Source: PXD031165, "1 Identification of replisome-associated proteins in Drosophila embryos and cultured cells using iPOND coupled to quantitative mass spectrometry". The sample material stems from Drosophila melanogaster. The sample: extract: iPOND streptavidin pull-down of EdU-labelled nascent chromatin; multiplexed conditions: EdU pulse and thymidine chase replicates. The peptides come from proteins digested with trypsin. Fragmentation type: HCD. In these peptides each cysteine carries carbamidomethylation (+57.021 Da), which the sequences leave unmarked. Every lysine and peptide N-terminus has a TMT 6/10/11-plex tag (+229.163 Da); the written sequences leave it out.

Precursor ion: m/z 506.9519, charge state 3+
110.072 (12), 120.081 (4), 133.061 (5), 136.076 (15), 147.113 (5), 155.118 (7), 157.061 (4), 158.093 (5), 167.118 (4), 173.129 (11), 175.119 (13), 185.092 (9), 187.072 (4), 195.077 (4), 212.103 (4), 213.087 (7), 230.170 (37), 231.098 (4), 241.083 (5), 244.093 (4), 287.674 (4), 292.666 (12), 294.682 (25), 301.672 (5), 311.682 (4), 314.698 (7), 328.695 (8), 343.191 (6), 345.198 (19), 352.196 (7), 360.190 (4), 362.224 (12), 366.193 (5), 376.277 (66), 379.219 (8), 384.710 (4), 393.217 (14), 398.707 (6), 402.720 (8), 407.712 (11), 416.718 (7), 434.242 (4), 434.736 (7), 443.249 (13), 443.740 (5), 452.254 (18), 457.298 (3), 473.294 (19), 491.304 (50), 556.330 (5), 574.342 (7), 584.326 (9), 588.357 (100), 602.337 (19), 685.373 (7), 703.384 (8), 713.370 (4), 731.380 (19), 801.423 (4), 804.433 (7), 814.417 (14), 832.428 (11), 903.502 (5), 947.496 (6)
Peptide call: LSGVTDEPDK 0.80 / LSGVTEDPDK 0.05
The order of two neighbouring residues is in doubt.
Measured neutral mass: 1517.834 Da
Fragment matches, taking the likeliest candidate:
110.072 12 n/a
120.081 4 n/a
133.061 5 n/a
136.076 15 n/a
147.113 5 n/a
155.118 7 n/a
157.061 4 n/a
158.093 5 n/a
167.118 4 n/a
173.129 11 n/a
175.119 13 n/a
185.092 9 int. PD-CO
187.072 4 n/a
195.077 4 n/a
212.103 4 n/a
213.087 7 int. PD
230.170 37 tag ion
231.098 4 n/a
241.083 5 n/a
244.093 4 n/a
287.674 4 n/a
292.666 12 n/a
294.682 25 y3^2
301.672 5 n/a
311.682 4 n/a
314.698 7 n/a
328.695 8 n/a
343.191 6 n/a
345.198 19 n/a
352.196 7 n/a
360.190 4 n/a
362.224 12 n/a
366.193 5 n/a
376.277 66 y1
379.219 8 n/a
384.710 4 n/a
393.217 14 n/a
398.707 6 n/a
402.720 8 n/a
407.712 11 y5-H2O^2
416.718 7 y5^2
434.242 4 n/a
434.736 7 n/a
443.249 13 n/a
443.740 5 n/a
452.254 18 n/a
457.298 3 n/a
473.294 19 y2-H2O
491.304 50 y2
556.330 5 n/a
574.342 7 n/a
584.326 9 n/a
588.357 100 y3
602.337 19 n/a
685.373 7 n/a
703.384 8 n/a
713.370 4 n/a
731.380 19 n/a
801.423 4 n/a
804.433 7 n/a
814.417 14 y5-H2O
832.428 11 y5
903.502 5 n/a
947.496 6 n/a